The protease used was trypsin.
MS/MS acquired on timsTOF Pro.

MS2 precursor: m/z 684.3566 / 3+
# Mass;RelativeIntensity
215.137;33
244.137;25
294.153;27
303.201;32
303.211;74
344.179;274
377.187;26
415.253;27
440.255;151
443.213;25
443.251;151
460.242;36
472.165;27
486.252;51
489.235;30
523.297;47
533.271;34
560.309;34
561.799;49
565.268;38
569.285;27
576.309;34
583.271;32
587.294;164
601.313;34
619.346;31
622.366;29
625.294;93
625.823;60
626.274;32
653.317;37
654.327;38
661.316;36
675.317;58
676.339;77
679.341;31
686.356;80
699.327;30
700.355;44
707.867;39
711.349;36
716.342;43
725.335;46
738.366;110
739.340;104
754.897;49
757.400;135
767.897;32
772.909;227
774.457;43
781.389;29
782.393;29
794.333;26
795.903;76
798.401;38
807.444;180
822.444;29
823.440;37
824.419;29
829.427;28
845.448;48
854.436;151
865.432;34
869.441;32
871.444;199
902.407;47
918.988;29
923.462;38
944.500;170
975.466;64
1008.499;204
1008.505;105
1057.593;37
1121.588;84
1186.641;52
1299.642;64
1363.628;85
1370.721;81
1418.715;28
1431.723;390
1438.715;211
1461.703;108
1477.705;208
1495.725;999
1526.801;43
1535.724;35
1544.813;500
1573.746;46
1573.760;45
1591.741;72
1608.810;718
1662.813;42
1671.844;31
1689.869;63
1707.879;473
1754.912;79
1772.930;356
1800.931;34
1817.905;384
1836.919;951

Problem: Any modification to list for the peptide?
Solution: Yes, the peptide bears oxidation on M15.

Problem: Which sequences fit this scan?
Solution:
1. TIEVIGSTELHNAVM(+15.99)HGVK, probability 0.99

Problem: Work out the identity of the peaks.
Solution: 303.201 y3; 440.255 y4; 587.294 y5; 294.153 y5^2; 686.356 y6; 757.400 y7; 871.444 y8; 1008.505 y9; 1121.588 y10; 625.823 y11^2; 676.339 y12^2; 1438.715 y13; 1495.725 y14; 1608.810 y15; 1707.879 y16; 854.436 y16^2; 1836.919 y17; 215.137 b2; 344.179 b3; 443.251 b4; 523.297 y5-CH4SO; 622.366 y6-CH4SO; 807.444 y8-CH4SO; 944.500 y9-CH4SO; 1057.593 y10-CH4SO; 711.349 y13-NH3^2; 1431.723 y14-CH4SO; 1477.705 y14-H2O; 1544.813 y15-CH4SO; 795.903 y15-H2O^2; 1689.869 y16-H2O; 822.444 y16-CH4SO^2; 845.448 y16-H2O^2; 1772.930 y17-CH4SO; 415.253 a4

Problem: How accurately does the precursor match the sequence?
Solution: The m/z should be 684.3579 in theory, so the error is -1.8 ppm.

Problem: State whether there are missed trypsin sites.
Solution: No.

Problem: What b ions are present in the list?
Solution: b2, b3 and b4.

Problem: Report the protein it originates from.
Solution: Inter-alpha-trypsin inhibitor heavy chain H3 (LOC109056694, A0A9Q9WTN2, Cyprinus carpio), residues 361 to 379.